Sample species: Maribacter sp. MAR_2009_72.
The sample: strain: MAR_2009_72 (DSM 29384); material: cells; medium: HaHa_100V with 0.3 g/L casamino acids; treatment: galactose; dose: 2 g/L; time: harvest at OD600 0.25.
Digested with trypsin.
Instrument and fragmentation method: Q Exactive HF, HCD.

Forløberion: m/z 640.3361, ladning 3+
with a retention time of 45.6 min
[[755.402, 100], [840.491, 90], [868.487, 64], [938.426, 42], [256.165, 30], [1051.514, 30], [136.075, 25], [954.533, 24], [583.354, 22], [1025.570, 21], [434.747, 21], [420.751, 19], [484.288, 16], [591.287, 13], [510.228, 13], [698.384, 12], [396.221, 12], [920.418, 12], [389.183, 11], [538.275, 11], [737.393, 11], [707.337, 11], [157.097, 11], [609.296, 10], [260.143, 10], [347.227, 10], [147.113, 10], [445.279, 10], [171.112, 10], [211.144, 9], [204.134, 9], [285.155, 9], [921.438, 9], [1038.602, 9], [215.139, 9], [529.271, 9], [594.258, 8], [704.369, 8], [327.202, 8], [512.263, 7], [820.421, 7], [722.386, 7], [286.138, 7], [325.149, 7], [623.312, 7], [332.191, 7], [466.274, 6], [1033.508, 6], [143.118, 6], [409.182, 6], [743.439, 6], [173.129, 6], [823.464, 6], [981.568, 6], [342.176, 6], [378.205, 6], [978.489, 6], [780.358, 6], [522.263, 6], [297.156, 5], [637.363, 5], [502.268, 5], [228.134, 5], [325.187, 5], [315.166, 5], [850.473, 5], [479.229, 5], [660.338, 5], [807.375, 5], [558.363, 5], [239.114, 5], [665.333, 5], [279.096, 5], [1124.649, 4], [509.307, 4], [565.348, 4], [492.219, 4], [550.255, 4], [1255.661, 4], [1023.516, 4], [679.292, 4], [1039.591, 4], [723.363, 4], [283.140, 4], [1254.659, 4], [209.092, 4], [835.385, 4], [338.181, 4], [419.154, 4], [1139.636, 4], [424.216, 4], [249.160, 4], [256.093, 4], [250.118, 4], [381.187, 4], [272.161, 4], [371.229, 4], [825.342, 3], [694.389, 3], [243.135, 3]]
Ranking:
  MKEIYDTGIIGDVHTVK	99%
Modifications: none
Monoisotopic mass: 1917.9870 Da
Cleavages seen: 14 of 16
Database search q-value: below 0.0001
Residues the ladder does not order: M1-K2, T15-V16
Peak identities:
755.40,y7
868.49,y8
938.43,b8
1051.51,b9
136.08,imm Y
583.35,y5
434.75,y8 2+
484.29,y4
698.38,y6
920.42,b8-H2O
389.18,b3
737.39,y7-H2O
260.14,b2
347.23,y3
147.11,y1
171.11,int(GI)
1038.60,y10
215.14,int(EI-CO)
286.14,int(IGD)
466.27,y4-H2O
1033.51,b9-H2O
143.12,int(GI-CO)
409.18,int(GDVH)
981.57,y9
378.21,y7 2+
780.36,b6
502.27,b4
850.47,y8-H2O
239.11,int(HT)
665.33,b5
279.10,int(YD)
565.35,y5-H2O
1255.66,y12 M+1
1023.52,a9
1254.66,y12
338.18,int(VHT)
1139.64,y11
272.16,int(TGI)
371.23,int(KEI)
243.14,int(EI)
Probable co-eluting peptide: GVVANPGQLLQGK/2 at m/z 640.87, with b2 157.10, y2 204.13, b3 256.17, b4 327.20, y3 332.19, y4 445.28, y5 558.36, y7 743.44, y8 840.49, y9 954.53, y10 1025.57